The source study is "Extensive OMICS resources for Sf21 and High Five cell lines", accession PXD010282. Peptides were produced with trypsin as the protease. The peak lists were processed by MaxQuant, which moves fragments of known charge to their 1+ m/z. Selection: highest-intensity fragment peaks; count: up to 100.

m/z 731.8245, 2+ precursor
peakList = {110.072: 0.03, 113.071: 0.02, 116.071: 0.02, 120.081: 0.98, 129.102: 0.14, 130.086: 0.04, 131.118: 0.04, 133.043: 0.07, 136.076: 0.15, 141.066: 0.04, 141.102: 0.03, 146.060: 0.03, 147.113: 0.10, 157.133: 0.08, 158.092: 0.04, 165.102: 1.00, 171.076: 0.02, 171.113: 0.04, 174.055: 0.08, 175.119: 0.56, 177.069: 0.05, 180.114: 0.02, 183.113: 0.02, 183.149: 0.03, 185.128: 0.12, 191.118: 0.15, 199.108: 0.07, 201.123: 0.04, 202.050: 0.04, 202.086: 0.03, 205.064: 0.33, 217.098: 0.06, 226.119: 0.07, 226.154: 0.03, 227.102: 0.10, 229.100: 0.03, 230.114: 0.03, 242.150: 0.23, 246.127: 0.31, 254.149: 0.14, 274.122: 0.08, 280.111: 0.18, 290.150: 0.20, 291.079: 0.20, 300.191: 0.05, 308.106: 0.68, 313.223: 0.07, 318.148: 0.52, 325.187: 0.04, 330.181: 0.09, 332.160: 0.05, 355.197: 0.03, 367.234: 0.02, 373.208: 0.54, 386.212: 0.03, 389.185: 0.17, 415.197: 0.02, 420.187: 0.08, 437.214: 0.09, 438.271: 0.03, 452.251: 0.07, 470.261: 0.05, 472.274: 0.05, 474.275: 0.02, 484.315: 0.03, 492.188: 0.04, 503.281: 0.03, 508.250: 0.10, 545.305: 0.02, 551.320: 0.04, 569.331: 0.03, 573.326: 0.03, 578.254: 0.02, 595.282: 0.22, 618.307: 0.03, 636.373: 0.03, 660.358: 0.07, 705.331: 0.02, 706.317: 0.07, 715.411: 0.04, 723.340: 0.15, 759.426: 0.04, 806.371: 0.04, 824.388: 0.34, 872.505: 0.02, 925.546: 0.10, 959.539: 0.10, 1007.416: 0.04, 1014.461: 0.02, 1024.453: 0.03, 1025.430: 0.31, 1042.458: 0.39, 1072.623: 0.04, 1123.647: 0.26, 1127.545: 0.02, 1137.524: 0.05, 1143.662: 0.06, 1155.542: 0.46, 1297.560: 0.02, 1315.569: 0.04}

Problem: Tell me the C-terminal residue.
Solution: Arginine, i.e. R.

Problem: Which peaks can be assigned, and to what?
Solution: 175.119 [y1], 437.214 [y3], 508.250 [y4], 595.282 [y5], 723.340 [y6], 824.388 [y7], 1042.458 [y8], 1155.542 [y9], 1315.569 [y10], 308.106 [b2], 158.092 [y1-NH3], 420.187 [y3-NH3], 578.254 [y5-NH3], 705.331 [y6-H2O], 706.317 [y6-NH3], 806.371 [y7-H2O], 1024.453 [y8-H2O], 1025.430 [y8-NH3], 1137.524 [y9-H2O], 1297.560 [y10-H2O], 280.111 [a2], 230.114 [internal TQ], 246.127 [internal C[+57.0215]I-CO], 274.122 [internal C[+57.0215]I], 332.160 [internal IW[+31.9898]], 492.188 [internal C[+57.0215]IW[+31.9898]], 120.081 [imm(F)], 133.043 [imm(C(cam))]

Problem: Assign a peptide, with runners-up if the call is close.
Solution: FC[+57.0215]IW[+31.9898]TQSAFDR
Confidence: very likely